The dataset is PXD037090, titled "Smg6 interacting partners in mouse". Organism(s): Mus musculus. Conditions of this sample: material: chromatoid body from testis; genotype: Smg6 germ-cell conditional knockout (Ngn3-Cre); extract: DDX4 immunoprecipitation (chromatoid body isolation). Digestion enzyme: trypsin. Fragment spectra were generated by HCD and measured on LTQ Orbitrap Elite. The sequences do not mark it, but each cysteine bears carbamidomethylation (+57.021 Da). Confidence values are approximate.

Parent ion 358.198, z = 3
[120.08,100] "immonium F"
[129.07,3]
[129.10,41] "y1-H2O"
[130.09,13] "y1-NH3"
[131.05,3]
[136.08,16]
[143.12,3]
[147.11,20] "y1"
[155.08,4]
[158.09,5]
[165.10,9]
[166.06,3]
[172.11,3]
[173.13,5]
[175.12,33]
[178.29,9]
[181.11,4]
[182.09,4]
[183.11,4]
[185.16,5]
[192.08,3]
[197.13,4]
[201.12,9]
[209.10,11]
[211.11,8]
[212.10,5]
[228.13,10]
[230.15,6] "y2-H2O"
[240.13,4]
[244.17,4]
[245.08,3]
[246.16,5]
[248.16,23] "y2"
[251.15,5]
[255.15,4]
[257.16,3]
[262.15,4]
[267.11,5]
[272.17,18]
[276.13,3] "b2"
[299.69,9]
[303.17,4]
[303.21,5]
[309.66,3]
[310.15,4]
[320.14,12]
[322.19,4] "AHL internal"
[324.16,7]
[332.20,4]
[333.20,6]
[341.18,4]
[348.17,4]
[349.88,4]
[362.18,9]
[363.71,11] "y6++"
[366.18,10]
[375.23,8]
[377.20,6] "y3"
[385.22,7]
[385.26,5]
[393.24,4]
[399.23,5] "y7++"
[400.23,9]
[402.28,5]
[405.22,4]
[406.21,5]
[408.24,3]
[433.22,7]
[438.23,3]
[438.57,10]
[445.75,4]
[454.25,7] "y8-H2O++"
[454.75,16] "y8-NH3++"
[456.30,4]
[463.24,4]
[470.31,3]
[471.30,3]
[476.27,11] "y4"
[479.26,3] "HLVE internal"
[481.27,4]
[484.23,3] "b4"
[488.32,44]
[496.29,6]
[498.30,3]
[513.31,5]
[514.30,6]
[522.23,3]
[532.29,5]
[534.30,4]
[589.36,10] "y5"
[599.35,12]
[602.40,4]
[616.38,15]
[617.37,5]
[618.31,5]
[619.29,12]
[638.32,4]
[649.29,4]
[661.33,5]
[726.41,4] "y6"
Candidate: FQAHLVETK
Confidence in the match: very strong
Modifications: none
Calculated mass: 1071.5713 Da
Share of listed intensity explained: 35%
Bond coverage: 7 of 8
Stretches of unproven order: F1-Q2